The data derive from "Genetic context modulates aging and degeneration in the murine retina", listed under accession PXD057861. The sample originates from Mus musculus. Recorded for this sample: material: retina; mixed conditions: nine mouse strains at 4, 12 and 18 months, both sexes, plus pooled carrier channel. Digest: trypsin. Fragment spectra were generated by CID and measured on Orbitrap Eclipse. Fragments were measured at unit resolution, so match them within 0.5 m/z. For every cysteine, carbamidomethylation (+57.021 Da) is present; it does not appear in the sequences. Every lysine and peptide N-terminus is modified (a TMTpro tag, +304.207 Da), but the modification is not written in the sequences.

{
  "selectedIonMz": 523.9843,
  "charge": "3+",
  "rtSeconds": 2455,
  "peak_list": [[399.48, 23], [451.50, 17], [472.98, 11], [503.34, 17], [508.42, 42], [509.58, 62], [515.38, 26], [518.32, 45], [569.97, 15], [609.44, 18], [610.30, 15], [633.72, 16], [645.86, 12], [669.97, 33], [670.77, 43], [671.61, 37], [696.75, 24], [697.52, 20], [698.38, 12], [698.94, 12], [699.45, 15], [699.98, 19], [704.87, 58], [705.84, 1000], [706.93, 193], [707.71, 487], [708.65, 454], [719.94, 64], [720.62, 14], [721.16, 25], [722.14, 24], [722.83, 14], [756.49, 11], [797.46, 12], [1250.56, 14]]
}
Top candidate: ARPGQFTGK
Confidence: highly likely, 90%
Modified residues: only the fixed ones
Elemental formula: C58[13C]14H118N16[15N]4O18
Calculated monoisotopic mass: 1568.9284 Da
Precursor error: +1.7 ppm
Share of listed intensity explained: 4%
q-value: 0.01
Residues whose order the peaks leave open: A1-Q5, F6-T7, G8-K9
Assignments: 508.42 [y2]; 515.38 [b2-NH3]; 518.32 [precursor-H2O+++]; 756.49 [y4]